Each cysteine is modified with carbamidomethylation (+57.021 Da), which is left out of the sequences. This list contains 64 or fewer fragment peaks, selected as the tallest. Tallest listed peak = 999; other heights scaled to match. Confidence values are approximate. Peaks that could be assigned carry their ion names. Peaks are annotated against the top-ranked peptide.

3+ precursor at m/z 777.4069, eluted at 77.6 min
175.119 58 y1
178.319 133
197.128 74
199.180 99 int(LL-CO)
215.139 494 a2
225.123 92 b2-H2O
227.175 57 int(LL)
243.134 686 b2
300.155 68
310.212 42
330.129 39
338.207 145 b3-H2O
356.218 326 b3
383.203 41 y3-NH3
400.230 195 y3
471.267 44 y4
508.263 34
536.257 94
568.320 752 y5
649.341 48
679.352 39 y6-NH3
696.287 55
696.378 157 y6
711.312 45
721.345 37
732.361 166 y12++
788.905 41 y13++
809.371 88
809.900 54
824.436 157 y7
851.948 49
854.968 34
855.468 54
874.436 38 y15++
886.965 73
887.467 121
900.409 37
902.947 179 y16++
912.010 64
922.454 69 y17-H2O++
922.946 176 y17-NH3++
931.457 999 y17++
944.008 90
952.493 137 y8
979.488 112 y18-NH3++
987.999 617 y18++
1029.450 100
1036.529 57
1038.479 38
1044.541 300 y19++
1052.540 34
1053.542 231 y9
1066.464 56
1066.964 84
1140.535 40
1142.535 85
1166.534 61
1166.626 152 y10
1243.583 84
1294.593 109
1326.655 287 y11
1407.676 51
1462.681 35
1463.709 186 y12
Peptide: ELLLGGGNIHCLTQQQPAPQR
Posterior probability: 0.99
Chemical formula: C99H164N32O31S
Calculated monoisotopic mass: 2329.1961 Da
Matched intensity: 76%
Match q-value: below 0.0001
Order not shown by the fragments: E1-L2, G7-N8, P19-Q20
Apparently also in the isolation window: NPTTLEEFYAAGDK (2+), giving 900.409 y8; 1029.450 y9; 1142.535 y10; 1166.534 b10; 1243.583 y11; 1294.593 b12

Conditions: The study asks whether a non-polymerizing form of uromodulin that keeps the external hydrophobic patch (THP+EHP) exists in urine and serum. Uromodulin was immunoprecipitated from human urine (after removing polymerizing THP) or from serum and digested with trypsin or chymotrypsin to map its C terminus by LC-MS/MS with different fragmentation modes. Recorded for this sample: organism: Homo sapiens; method: Orbitrap Fusion Lumos, trypsin digest, EThcD. The peptides result from digestion with trypsin. The technique used to fragment the peptides was HCD.